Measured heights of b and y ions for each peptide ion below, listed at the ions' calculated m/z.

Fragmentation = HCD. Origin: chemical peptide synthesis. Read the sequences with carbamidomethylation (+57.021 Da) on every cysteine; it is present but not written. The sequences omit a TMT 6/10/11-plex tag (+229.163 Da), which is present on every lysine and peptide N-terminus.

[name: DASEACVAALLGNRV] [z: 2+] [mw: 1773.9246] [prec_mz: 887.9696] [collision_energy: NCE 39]
> mz=274.187 int=60 <y2+>
> mz=345.197 int=1000 <b1+>
> mz=416.234 int=350 <b2+>
> mz=445.252 int=110 <y4+>
> mz=503.266 int=280 <b3+>
> mz=558.336 int=120 <y5+>
> mz=632.309 int=500 <b4+>
> mz=671.420 int=60 <y6+>
> mz=703.346 int=380 <b5+>
> mz=742.457 int=90 <y7+>
> mz=813.494 int=160 <y8+>
> mz=829.430 int=60 <b14++>
> mz=863.377 int=510 <b6+>
> mz=912.562 int=80 <y9+>
> mz=962.445 int=200 <b7+>
> mz=1033.482 int=230 <b8+>
> mz=1072.593 int=70 <y10+>
> mz=1104.519 int=260 <b9+>
> mz=1143.630 int=170 <y11+>
> mz=1217.603 int=70 <b10+>
> mz=1272.673 int=60 <y12+>
> mz=1330.687 int=20 <b11+>
> mz=1359.705 int=90 <y13+>
> mz=1430.742 int=170 <y14+>
$$$$

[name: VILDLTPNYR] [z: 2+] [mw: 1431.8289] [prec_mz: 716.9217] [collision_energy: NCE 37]
> mz=175.119 int=490 <y1+>
> mz=329.239 int=780 <b1+>
> mz=338.182 int=80 <y2+>
> mz=442.323 int=410 <b2+>
> mz=452.225 int=10 <y3+>
> mz=549.278 int=280 <y4+>
> mz=555.407 int=170 <b3+>
> mz=650.326 int=100 <y5+>
> mz=670.434 int=1000 <b4+>
> mz=763.410 int=950 <y6+>
> mz=783.518 int=320 <b5+>
> mz=878.437 int=210 <y7+>
> mz=884.565 int=340 <b6+>
> mz=991.521 int=310 <y8+>
> mz=1095.661 int=50 <b8+>
> mz=1104.605 int=480 <y9+>
$$$$

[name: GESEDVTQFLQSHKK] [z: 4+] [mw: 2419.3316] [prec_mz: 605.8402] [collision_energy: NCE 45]
> mz=287.192 int=30 <b1+>
> mz=367.270 int=60 <y2++>
> mz=376.276 int=150 <y1+>
> mz=416.234 int=120 <b2+>
> mz=435.800 int=80 <y3++>
> mz=479.316 int=130 <y4++>
> mz=503.266 int=110 <b3+>
> mz=543.345 int=120 <y5++>
> mz=599.887 int=100 <y6++>
> mz=632.309 int=180 <b4+>
> mz=673.421 int=70 <y7++>
> mz=733.534 int=40 <y2+>
> mz=737.451 int=10 <y8++>
> mz=747.336 int=1000 <b5+>
> mz=846.404 int=140 <b6+>
> mz=870.593 int=20 <y3+>
> mz=947.452 int=50 <b7+>
> mz=957.625 int=30 <y4+>
> mz=1075.510 int=40 <b8+>
$$$$

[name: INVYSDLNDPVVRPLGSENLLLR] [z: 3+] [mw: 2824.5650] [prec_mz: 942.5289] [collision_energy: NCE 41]
> mz=175.119 int=450 <y1+>
> mz=288.203 int=60 <y2+>
> mz=343.254 int=250 <b1+>
> mz=401.287 int=30 <y3+>
> mz=457.297 int=440 <b2+>
> mz=514.371 int=30 <y4+>
> mz=556.366 int=300 <b3+>
> mz=628.414 int=110 <y5+>
> mz=634.378 int=20 <y11++>
> mz=683.912 int=20 <y12++>
> mz=719.429 int=150 <b4+>
> mz=757.457 int=20 <y6+>
> mz=781.972 int=1000 <y14++>
> mz=806.461 int=70 <b5+>
> mz=839.486 int=10 <y15++>
> mz=844.489 int=30 <y7+>
> mz=901.510 int=100 <y8+>
> mz=921.488 int=290 <b6+>
> mz=953.049 int=50 <y17++>
> mz=1014.594 int=40 <y9+>
> mz=1034.572 int=40 <b7+>
> mz=1099.586 int=20 <b18++>
> mz=1111.647 int=400 <y10+>
> mz=1148.615 int=40 <b8+>
> mz=1156.608 int=30 <b19++>
> mz=1263.642 int=140 <b9+>
$$$$

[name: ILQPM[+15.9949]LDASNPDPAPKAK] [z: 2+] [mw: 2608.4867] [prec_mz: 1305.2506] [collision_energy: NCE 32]
> mz=343.254 int=133 <b1+>
> mz=376.276 int=167 <y1+>
> mz=447.313 int=33 <y2+>
> mz=456.338 int=167 <b2+>
> mz=584.397 int=500 <b3+>
> mz=777.456 int=33 <y11++>
> mz=828.485 int=33 <b5+>
> mz=901.624 int=350 <y4+>
> mz=941.569 int=33 <b6+>
> mz=972.661 int=17 <y5+>
> mz=1013.556 int=100 <y15++>
> mz=1056.596 int=100 <b7+>
> mz=1069.713 int=1000 <y6+>
> mz=1077.585 int=17 <y16++>
> mz=1082.098 int=33 <b16++>
> mz=1117.616 int=33 <b17++>
> mz=1127.633 int=33 <b8+>
> mz=1134.127 int=33 <y17++>
> mz=1184.740 int=17 <y7+>
> mz=1214.665 int=33 <b9+>
> mz=1281.793 int=233 <y8+>
> mz=1328.708 int=100 <b10+>
> mz=1395.836 int=33 <y9+>
> mz=1482.868 int=33 <y10+>
> mz=1540.788 int=167 <b12+>
> mz=1553.905 int=83 <y11+>
> mz=1668.932 int=17 <y12+>
> mz=1708.878 int=17 <b14+>
$$$$

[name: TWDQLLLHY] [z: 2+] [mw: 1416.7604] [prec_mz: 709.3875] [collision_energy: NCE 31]
> mz=319.140 int=610 <y2+>
> mz=331.218 int=30 <b1+>
> mz=432.224 int=110 <y3+>
> mz=517.297 int=20 <b2+>
> mz=545.308 int=30 <y4+>
> mz=618.851 int=160 <b8++>
> mz=632.324 int=240 <b3+>
> mz=760.383 int=360 <b4+>
> mz=786.451 int=20 <y6+>
> mz=873.467 int=660 <b5+>
> mz=986.551 int=1000 <b6+>
> mz=1087.557 int=20 <y8+>
> mz=1099.635 int=900 <b7+>
$$$$